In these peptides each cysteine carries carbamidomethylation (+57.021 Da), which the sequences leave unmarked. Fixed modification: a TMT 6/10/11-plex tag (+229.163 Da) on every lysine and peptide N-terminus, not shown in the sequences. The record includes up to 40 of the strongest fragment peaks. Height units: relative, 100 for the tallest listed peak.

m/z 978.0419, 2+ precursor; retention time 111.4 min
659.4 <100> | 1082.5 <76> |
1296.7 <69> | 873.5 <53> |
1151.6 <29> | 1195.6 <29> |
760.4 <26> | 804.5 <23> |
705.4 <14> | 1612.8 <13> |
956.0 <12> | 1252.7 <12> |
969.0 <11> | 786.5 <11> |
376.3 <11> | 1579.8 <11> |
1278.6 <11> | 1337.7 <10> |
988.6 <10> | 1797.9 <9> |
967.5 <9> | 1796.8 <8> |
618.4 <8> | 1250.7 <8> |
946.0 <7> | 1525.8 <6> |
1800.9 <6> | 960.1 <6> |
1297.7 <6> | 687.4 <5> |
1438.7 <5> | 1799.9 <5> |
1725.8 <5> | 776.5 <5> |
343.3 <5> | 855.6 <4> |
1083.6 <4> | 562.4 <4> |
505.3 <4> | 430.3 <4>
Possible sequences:
  LSSTSVYDLTPGEK	99%
Modifications: only the fixed ones
Cleavages seen: 13 of 13
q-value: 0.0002
From protein: Bromodomain adjacent to zinc finger domain protein 1A (BAZ1A, Q9NRL2)
Position in protein: 600-613
Observed mass: 1954.069 Da
Identified fragments: 343.3: b1; 376.3: y1; 430.3: b2; 505.3: y2; 562.4: y3; 618.4: b4; 659.4: y4; 687.4: b5-H2O; 705.4: b5; 760.4: y5; 776.5: a6; 786.5: b6-H2O; 804.5: b6; 855.6: y6-H2O; 873.5: y6; 967.5: b7; 969.0: prec-H2O^2; 988.6: y7; 1082.5: b8; 1083.6: b8 M+1; 1151.6: y8; 1195.6: b9; 1250.7: y9; 1278.6: b10-H2O; 1296.7: b10; 1297.7: b10 M+1; 1337.7: y10; 1438.7: y11; 1525.8: y12; 1579.8: b13; 1612.8: y13

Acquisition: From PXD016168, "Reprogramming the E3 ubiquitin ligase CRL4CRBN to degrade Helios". Species of origin: Homo sapiens. Conditions of this sample: run type: fraction series; strain: Jurkat; material: cells; health: T-cell acute lymphoblastic leukemia cell line; time: 4 hours; tmt channels: vehicle (DMSO) x3, ALV1 1 µM, ALV2 1 µM; fraction: 1. Proteolytic enzyme: trypsin. The spectra come from Orbitrap Fusion Lumos, and fragmentation was by CID. Expect fragment mass errors of up to 0.5 m/z.